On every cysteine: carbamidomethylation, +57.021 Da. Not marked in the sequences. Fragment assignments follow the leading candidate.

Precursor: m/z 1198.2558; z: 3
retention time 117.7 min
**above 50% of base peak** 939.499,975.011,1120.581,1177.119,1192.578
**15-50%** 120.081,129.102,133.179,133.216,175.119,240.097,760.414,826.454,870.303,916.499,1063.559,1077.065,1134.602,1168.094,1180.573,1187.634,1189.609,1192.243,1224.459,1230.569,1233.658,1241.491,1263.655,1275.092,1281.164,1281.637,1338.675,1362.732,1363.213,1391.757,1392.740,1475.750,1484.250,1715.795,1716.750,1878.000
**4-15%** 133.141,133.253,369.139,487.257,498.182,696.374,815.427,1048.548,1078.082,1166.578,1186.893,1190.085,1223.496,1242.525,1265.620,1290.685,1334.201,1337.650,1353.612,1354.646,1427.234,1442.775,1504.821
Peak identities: 120.081: immonium F, 175.119: y1, 240.097: b2-17, 369.139: b3-17, 487.257: int(PEFL), 498.182: b4-17, 696.374: y12(2+), 760.414: y6, 826.454: y14(2+), 916.499: y8, 939.499: y16(2+), 975.011: y17(2+), 1048.548: y18(2+), 1063.559: y9, 1077.065: y19(2+), 1120.581: y20(2+), 1134.602: y10, 1168.094: y21-18(2+), 1177.119: y21(2+), 1192.243: prec-18(3+), 1192.578: prec-17(3+), 1223.496: b11-17, 1233.658: y22(2+), 1263.655: y11, 1290.685: y23(2+), 1334.201: y24(2+), 1353.612: b12, 1362.732: y25(2+), 1391.757: y12, 1427.234: y26(2+), 1475.750: y27-17(2+), 1484.250: y27(2+), 1504.821: y13, 1878.000: y16
Call: QQEEE(-18.01)NEGSNILSGFAPEFLKEAFGVNMQIVR - moderate; QQEE(-18.01)ENEGSNILSGFAPEFLKEAFGVNMQIVR - very weak
Observed mass: 3591.746 Da

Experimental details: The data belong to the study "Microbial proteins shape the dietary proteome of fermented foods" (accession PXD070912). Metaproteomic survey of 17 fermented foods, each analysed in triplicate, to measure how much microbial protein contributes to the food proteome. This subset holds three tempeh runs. The sample: material: tempeh; extract: SDS lysate, S-Trap tryptic peptides. The proteins underwent trypsin digestion. MS2 spectra: HCD, acquired on Orbitrap Exploris 480.